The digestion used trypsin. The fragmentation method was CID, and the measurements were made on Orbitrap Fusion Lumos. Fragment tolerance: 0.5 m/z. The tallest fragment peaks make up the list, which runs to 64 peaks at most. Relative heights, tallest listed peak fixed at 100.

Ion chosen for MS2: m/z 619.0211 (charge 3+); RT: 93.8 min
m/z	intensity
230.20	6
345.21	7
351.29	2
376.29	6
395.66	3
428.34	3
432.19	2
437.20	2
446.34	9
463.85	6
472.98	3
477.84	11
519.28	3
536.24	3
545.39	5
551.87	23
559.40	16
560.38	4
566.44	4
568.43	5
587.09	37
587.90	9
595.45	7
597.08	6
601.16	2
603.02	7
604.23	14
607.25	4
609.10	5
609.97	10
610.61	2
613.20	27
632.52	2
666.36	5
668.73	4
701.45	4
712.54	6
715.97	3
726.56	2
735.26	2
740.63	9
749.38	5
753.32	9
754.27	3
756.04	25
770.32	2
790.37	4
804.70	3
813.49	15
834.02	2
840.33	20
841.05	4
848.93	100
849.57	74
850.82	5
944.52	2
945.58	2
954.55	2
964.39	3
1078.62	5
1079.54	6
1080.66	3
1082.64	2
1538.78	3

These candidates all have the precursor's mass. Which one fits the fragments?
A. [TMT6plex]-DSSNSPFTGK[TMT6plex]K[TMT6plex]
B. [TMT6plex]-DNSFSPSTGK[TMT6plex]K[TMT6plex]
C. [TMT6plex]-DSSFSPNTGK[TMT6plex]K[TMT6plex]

C
Matched ions (b and y): 13 for A, 8 for B and 17 for C.

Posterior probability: 99%
Fragment ions:
345.21	b1
376.29	y1
432.19	b2
446.34	y4²⁺ or y8³⁺
519.28	b3
551.87	y6²⁺
595.45	y7²⁺
613.20	prec-H2O³⁺
666.36	b4
712.54	y9²⁺
735.26	b5-H2O
740.63	b10²⁺
753.32	b5
754.27	b5 13C
756.04	y10²⁺
790.37	y3
964.39	b7